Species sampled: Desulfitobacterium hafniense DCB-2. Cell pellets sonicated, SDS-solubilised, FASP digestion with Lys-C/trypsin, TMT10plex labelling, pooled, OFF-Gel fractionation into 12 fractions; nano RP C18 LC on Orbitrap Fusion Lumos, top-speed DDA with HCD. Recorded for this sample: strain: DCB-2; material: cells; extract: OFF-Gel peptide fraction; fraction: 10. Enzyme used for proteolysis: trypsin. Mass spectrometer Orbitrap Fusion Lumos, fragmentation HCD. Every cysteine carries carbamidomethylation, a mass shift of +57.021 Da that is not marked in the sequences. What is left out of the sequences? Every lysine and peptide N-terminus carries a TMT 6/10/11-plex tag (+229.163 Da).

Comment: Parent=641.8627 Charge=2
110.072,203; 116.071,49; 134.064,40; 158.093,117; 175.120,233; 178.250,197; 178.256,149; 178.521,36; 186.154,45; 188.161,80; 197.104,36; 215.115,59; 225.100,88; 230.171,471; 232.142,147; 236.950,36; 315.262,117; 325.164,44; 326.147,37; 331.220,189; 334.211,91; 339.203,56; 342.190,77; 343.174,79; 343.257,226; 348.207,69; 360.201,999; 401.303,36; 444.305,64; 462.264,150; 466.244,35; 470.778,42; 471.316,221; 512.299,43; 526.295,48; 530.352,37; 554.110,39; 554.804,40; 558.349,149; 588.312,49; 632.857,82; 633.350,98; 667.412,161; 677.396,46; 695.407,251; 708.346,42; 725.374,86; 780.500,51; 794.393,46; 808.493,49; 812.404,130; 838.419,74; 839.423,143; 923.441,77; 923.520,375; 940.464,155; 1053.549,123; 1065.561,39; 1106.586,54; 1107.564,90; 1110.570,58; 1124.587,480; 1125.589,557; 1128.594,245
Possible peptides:
1. LQSHIDQGR - almost certain, 99%
Mods: only the fixed ones
Share of listed intensity explained: 63%
Bond coverage: 8 of 8
Protein match: YicC family protein (Dhaf_3896, B8FSC4)
Position in protein: 223-231
Protein's organism: Desulfitobacterium hafniense
Observed mass: 1281.711 Da
Order not fixed by the main ion series: none
Fragment matches: 110.072 is imm(H), 158.093 is y1-NH3, 175.120 is y1, 197.104 is int(SH-CO), 215.115 is y2-NH3, 225.100 is int(SH), 230.171 is whole tag, 232.142 is y2, 315.262 is a1, 339.203 is b4-H2O++, 342.190 is y3-H2O, 343.174 is y3-NH3, 343.257 is b1, 348.207 is b4++, 360.201 is y3, 462.264 is b6++, 466.244 is int(QSHI), 471.316 is b2, 526.295 is b7++, 530.352 is a3, 554.804 is b8++, 558.349 is b3, 588.312 is y5, 632.857 is parent-H2O++, 633.350 is parent-NH3++, 667.412 is a4, 677.396 is b4-H2O, 695.407 is b4, 708.346 is y6-NH3, 725.374 is y6, 780.500 is a5, 794.393 is y7-H2O, 808.493 is b5, 812.404 is y7, 923.441 is y8-NH3, 923.520 is b6, 940.464 is y8